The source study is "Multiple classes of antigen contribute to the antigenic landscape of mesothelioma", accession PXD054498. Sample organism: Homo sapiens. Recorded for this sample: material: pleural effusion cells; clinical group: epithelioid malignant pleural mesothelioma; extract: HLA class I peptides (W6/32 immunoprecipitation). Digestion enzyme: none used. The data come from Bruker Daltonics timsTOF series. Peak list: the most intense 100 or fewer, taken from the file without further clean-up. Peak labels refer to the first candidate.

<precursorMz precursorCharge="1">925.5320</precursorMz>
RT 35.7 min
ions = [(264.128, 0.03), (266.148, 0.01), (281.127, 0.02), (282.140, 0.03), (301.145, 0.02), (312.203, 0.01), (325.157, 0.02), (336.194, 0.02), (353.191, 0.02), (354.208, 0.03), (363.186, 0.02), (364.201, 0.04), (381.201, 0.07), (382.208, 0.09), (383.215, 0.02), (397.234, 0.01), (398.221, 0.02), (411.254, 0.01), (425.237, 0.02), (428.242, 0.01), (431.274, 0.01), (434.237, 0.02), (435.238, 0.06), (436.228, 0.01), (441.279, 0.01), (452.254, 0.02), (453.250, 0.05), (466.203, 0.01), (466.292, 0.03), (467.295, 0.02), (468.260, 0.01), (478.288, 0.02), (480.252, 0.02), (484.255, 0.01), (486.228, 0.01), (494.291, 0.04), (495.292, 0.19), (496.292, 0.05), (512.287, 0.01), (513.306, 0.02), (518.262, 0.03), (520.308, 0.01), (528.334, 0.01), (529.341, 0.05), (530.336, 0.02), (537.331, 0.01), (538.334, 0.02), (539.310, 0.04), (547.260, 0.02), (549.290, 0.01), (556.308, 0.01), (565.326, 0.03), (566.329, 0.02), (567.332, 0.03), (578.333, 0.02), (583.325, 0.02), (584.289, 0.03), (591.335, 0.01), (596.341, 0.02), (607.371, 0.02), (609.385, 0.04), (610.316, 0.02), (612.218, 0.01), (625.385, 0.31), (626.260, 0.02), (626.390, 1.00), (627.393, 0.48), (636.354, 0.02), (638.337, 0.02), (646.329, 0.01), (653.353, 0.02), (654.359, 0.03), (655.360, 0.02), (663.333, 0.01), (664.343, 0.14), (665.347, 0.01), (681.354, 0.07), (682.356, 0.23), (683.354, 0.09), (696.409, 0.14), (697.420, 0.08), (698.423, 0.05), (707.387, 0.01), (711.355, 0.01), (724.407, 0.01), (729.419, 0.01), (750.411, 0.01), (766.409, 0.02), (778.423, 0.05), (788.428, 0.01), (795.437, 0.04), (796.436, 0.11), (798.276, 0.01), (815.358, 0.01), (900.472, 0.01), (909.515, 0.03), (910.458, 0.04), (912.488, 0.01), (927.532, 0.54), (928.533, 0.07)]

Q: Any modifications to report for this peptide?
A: No.

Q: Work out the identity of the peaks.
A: 301.145 b3, 431.274 y4, 528.334 y5, 607.371 y6-H2O, 625.385 y6, 653.353 a7, 663.333 b7-H2O, 664.343 b7-NH3, 665.347 b7-NH3 13C, 681.354 b7, 696.409 y7, 697.420 y7 13C, 698.423 y7 13C2

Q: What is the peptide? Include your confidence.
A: TQAPPSVIL [secure, 99%]